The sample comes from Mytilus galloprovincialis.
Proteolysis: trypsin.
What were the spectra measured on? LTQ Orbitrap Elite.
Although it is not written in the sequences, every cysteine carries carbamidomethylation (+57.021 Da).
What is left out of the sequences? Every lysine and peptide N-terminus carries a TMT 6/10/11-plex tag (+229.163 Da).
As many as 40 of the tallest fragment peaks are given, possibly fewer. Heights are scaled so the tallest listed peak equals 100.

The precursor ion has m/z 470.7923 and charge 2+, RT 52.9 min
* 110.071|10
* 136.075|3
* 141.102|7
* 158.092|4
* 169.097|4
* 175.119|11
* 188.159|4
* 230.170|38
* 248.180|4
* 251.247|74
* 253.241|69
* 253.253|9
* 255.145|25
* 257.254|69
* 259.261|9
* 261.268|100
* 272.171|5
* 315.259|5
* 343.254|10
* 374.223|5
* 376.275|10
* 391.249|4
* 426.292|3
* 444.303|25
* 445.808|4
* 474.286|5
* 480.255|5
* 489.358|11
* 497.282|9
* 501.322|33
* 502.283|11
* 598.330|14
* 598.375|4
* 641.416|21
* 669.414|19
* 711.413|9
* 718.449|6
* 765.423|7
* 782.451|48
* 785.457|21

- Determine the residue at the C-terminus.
  Arginine, R.

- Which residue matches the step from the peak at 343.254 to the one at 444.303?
  The match is threonine (T): gap 101.049, residue mass 101.048.

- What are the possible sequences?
  LTGPAPR
Assignment confidence: 99%
Other contenders: none found

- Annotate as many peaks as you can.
  175.12,y1
272.17,y2
497.28,y5
598.33,y6
343.25,b1
444.30,b2
501.32,b3
598.38,b4
669.41,b5
158.09,y1-NH3
255.15,y2-NH3
480.26,y5-NH3
426.29,b2-H2O
315.26,a1
641.42,a5
230.17,intact tag

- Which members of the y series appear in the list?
  y1, y2, y5 and y6.

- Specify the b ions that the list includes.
  b1, b2, b3, b4 and b5.

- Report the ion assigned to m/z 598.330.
  At m/z 598.330: y6, corresponding to the last 6 residues (TGPAPR), charge 1+.

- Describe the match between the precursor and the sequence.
  Error -0.4 ppm vs. calculated m/z 470.7925.